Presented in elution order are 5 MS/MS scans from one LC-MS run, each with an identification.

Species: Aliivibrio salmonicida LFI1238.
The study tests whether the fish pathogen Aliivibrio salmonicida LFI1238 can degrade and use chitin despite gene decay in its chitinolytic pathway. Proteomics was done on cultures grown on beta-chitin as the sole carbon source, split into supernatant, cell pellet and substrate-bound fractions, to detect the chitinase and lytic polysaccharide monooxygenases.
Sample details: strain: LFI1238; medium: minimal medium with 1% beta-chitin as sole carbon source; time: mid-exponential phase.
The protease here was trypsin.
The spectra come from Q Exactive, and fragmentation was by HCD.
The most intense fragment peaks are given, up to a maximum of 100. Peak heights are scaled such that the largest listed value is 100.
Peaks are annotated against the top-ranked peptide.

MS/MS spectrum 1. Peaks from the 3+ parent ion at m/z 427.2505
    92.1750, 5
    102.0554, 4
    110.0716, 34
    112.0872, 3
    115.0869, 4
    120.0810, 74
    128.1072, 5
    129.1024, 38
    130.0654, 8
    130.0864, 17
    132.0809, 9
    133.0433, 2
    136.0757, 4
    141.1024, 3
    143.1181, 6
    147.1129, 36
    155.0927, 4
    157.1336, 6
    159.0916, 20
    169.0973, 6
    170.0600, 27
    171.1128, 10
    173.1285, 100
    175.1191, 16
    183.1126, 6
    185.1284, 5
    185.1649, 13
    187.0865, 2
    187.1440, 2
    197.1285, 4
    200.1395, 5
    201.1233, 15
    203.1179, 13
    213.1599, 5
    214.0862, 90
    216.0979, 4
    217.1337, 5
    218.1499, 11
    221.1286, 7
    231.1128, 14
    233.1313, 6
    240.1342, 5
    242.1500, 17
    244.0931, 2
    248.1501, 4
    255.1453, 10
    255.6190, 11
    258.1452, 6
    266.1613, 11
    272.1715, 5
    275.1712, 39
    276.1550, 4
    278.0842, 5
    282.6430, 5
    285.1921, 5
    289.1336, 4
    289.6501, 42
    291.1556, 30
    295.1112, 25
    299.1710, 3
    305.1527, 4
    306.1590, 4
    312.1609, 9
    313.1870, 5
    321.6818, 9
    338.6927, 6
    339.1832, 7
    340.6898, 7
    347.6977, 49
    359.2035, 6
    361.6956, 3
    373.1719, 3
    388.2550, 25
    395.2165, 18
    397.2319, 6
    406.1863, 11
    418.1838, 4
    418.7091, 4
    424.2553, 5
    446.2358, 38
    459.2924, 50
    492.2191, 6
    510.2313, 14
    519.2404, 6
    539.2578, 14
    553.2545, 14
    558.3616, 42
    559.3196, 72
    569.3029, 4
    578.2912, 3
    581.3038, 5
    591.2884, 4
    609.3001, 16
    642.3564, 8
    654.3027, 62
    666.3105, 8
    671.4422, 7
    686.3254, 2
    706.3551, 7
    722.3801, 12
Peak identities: {"y1": 147.11, "y2": 218.15, "y3": 275.17, "y4": 388.26, "y5": 459.29, "y6": 558.36, "y7": 671.44, "b2": 266.16, "b4": 510.23, "b4++": 255.62, "b5": 609.30, "b5++": 305.15, "b6": 722.38, "b6++": 361.70, "y1-H2O": 129.10, "y1-NH3": 130.09, "y2-H2O": 200.14, "y2-NH3": 201.12, "y3-NH3": 258.15, "b2-H2O": 248.15, "b4-H2O": 492.22, "b5-H2O": 591.29, "a5": 581.30, "int. ALG": 242.15, "int. ALGA": 313.19, "int. KED": 373.17, "imm(E)": 102.06, "imm(H)": 110.07}
What it could be:
* HKEDVLVALGAK (0.99)
Molecular formula: C57H98N16O17; Intensity explained: 30%; Cleavages seen: 9 of 11

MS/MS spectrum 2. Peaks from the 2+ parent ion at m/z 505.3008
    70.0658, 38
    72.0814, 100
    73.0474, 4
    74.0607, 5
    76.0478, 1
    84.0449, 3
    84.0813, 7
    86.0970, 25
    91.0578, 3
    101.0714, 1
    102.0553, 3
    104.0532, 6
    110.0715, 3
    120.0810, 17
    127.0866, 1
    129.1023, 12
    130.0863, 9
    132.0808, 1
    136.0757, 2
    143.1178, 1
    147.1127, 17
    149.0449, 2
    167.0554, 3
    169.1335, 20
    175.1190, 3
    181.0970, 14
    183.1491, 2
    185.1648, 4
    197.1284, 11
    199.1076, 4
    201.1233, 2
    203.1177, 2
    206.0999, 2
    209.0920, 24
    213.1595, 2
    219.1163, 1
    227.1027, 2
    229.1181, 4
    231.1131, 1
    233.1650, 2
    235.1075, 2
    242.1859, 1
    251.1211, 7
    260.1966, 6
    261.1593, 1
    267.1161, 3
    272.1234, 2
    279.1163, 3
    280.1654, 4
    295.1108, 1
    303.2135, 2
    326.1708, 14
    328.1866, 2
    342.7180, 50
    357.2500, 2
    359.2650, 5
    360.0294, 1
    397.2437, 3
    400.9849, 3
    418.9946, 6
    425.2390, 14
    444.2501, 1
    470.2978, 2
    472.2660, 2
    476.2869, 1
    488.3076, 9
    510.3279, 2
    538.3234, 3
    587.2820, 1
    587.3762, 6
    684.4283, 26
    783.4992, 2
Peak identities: {"y1": 147.11, "y2": 260.20, "y3": 359.27, "y4": 488.31, "y5": 587.38, "y6": 684.43, "y6++": 342.72, "y7": 783.50, "b2": 227.10, "b3": 326.17, "y1-H2O": 129.10, "y1-NH3": 130.09, "y2-H2O": 242.19, "y4-H2O": 470.30, "b2-H2O": 209.09, "a1": 102.06, "a2": 199.11, "int. PV-CO": 169.13, "int. VL-CO": 185.16, "int. PV": 197.13, "int. VE-CO": 201.12, "int. VL": 213.16, "int. VE": 229.12, "int. VEV": 328.19, "int. VPVE": 425.24, "int. PVEVL": 538.32, "imm(P)": 70.07, "imm(V)": 72.08, "imm(E-H2O)": 84.04, "imm(K-NH3)": 84.08, "imm(L/I)": 86.10}
What it could be:
* EPVPVEVLK (0.99)
Molecular formula: C47H80N10O14; Intensity explained: 77%; Cleavages seen: 7 of 8

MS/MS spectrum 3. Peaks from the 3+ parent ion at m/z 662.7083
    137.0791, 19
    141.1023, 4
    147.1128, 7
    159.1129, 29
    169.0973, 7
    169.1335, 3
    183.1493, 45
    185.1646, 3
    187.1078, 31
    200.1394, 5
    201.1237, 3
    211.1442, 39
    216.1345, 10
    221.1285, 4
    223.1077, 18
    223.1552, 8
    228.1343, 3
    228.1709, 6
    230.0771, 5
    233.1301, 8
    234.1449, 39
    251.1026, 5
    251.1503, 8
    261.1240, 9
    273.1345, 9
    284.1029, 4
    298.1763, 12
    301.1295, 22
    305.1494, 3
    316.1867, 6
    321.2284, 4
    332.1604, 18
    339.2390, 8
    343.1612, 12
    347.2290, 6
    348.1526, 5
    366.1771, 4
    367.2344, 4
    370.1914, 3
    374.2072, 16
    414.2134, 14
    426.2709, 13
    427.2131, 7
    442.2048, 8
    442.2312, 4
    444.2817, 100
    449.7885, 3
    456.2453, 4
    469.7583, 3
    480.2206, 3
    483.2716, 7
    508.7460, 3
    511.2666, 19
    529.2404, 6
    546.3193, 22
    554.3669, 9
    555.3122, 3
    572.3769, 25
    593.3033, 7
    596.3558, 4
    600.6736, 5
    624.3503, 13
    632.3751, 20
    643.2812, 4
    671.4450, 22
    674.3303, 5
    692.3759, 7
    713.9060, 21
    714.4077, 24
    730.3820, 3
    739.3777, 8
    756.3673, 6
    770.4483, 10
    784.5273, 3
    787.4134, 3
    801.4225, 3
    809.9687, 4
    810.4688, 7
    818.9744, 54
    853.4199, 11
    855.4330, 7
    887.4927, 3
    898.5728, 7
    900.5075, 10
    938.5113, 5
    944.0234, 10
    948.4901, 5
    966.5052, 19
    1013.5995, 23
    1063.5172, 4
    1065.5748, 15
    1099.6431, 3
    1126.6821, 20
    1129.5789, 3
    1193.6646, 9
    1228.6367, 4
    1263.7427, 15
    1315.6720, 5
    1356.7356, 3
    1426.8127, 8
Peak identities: {"y1": 147.11, "y2": 234.14, "y3": 347.23, "y4": 444.28, "y5": 572.38, "y6": 671.45, "y7": 784.53, "y8": 898.57, "y8++": 449.79, "y9": 1013.60, "y10": 1126.68, "y11": 1263.74, "y11++": 632.38, "y12": 1426.81, "y12++": 713.91, "y13++": 770.45, "y14++": 818.97, "y14+++": 546.32, "y15++": 900.51, "y15+++": 600.67, "y16++": 944.02, "b2": 187.11, "b11": 1315.67, "y2-H2O": 216.13, "y4-H2O": 426.27, "y5-H2O": 554.37, "y14-H2O++": 809.97, "y14-NH3++": 810.47, "b2-H2O": 169.10, "b3-H2O": 332.16, "a2": 159.11, "int. PI-CO": 183.15, "int. NI-CO": 200.14, "int. IS": 201.12, "int. PI": 211.14, "int. SY-CO": 223.11, "int. HI-CO": 223.16, "int. NI": 228.13, "int. VK": 228.17, "int. DN": 230.08, "int. YP-CO": 233.13, "int. SY": 251.10, "int. HI": 251.15, "int. YP": 261.12, "int. YH-CO": 273.13, "int. PIS": 298.18, "int. YH": 301.13, "int. KPI": 339.24, "int. IDN": 343.16, "int. SYP": 348.15, "int. HID": 366.18, "int. YPI": 374.21, "int. IYH": 414.21, "int. DNIV": 442.23, "int. IDNI": 456.25, "int. HIDN": 480.22, "int. PIYH": 511.27, "int. YHID": 529.24, "int. PIYHI": 624.35, "int. PIYHID": 739.38, "y12++ isotope": 714.41}
What it could be:
* VSYPIYHIDNIVKPISK (0.99)
Molecular formula: C94H148N22O25; Intensity explained: 80%; Cleavages seen: 16 of 16

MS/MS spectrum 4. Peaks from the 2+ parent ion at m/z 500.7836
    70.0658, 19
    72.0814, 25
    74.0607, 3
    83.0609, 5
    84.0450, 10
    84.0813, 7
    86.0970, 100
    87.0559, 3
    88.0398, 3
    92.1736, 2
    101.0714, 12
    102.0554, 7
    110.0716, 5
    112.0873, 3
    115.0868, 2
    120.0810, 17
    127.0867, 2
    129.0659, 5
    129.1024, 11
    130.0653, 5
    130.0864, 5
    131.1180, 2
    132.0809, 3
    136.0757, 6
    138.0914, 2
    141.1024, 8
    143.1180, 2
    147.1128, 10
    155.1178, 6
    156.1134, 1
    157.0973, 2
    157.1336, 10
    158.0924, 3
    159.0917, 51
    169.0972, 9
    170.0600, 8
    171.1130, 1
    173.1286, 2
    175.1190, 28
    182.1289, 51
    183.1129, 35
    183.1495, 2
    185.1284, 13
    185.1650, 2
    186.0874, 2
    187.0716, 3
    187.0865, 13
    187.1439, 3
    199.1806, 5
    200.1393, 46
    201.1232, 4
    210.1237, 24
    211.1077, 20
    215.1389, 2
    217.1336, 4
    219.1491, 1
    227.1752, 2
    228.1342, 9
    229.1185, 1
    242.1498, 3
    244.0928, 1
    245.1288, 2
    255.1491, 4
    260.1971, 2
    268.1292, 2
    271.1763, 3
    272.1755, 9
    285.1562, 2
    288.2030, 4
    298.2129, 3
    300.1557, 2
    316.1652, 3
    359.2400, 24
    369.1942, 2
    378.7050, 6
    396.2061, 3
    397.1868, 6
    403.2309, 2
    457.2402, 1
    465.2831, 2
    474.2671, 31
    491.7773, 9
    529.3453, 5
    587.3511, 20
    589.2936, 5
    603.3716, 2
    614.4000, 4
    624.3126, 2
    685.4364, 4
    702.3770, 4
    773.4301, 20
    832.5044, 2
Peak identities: {"y1": 175.12, "y2": 288.20, "y3": 359.24, "y4": 474.27, "y5": 587.35, "y6": 773.43, "b2": 228.13, "y1-NH3": 158.09, "y2-NH3": 271.18, "y4-NH3": 457.24, "y6-NH3++": 378.71, "b2-H2O": 210.12, "b2-NH3": 211.11, "b3-H2O": 396.21, "b3-NH3": 397.19, "b5-H2O": 624.31, "a1": 101.07, "a2": 200.14, "precursor-H2O++": 491.78, "int. AL-CO": 157.13, "int. AL": 185.13, "int. DA": 187.07, "int. ID-CO": 201.12, "int. ID": 229.12, "int. IDA": 300.16, "imm(V)": 72.08, "imm(Q-NH3)": 84.05, "imm(L/I)": 86.10, "imm(D)": 88.04, "imm(R-NH3)": 112.09, "imm(W)": 159.09}
What it could be:
* QVWIDALR (0.99)
Molecular formula: C46H73N13O12; Intensity explained: 59%; Cleavages seen: 6 of 7

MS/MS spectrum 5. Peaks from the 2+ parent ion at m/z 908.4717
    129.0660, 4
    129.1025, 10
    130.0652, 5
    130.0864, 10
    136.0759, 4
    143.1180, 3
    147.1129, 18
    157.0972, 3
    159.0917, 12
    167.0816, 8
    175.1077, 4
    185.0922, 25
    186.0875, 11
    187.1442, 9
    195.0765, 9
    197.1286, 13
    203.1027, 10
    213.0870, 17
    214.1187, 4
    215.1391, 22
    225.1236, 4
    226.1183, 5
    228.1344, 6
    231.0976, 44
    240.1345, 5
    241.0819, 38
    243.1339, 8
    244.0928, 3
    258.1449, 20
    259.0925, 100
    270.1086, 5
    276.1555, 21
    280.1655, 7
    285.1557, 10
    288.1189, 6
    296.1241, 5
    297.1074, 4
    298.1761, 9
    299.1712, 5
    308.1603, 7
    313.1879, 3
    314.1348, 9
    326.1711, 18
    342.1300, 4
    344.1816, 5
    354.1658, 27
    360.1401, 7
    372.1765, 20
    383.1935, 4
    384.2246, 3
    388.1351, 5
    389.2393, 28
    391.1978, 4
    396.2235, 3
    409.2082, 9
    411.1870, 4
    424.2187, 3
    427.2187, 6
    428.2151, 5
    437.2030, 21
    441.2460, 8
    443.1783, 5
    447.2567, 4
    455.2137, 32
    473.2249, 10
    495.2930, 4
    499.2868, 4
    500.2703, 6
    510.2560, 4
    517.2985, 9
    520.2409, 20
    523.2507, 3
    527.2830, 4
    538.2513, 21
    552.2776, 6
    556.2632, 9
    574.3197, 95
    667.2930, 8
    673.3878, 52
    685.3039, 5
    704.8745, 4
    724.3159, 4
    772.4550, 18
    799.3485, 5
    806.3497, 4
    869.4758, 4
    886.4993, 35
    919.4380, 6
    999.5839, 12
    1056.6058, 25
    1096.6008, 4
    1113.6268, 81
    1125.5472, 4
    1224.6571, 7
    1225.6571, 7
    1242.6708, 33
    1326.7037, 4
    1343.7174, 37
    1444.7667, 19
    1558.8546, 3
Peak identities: {"y1": 147.11, "y2": 276.16, "y3": 389.24, "y4": 517.30, "y5": 574.32, "y6": 673.39, "y7": 772.46, "y8": 886.50, "y9": 999.58, "y10": 1056.61, "y11": 1113.63, "y12": 1242.67, "y13": 1343.72, "y14": 1444.77, "b2": 259.09, "b3": 372.18, "b4": 473.22, "y1-H2O": 129.10, "y1-NH3": 130.09, "y2-H2O": 258.14, "y4-H2O": 499.29, "y4-NH3": 500.27, "y8-NH3": 869.48, "y11-NH3": 1096.60, "y12-H2O": 1224.66, "b2-H2O": 241.08, "b3-H2O": 354.17, "b4-H2O": 455.21, "b5-H2O": 556.26, "b6-H2O": 685.30, "b8-H2O": 799.35, "b11-H2O": 1125.55, "a2": 231.10, "a3": 344.18, "int. VG": 157.10, "int. TT-CO": 175.11, "int. TT-H2O": 185.09, "int. GQ": 186.09, "int. LT-CO": 187.14, "int. LT-H2O": 197.13, "int. TT": 203.10, "int. NV": 214.12, "int. LT": 215.14, "int. EL-H2O": 225.12, "int. LN": 228.13, "int. EL": 243.13, "int. EGG": 244.09, "int. TEG-H2O": 270.11, "int. GLN": 285.16, "int. TEG": 288.12, "int. GQL": 299.17, "int. NVV": 313.19, "int. GLNV": 384.22, "int. GQLE": 428.22, "y12-H2O isotope": 1225.66}
What it could be:
* EELTTEGGLNVVGQLEK (0.99)
Molecular formula: C77H130N20O30; Intensity explained: 76%; Cleavages seen: 15 of 16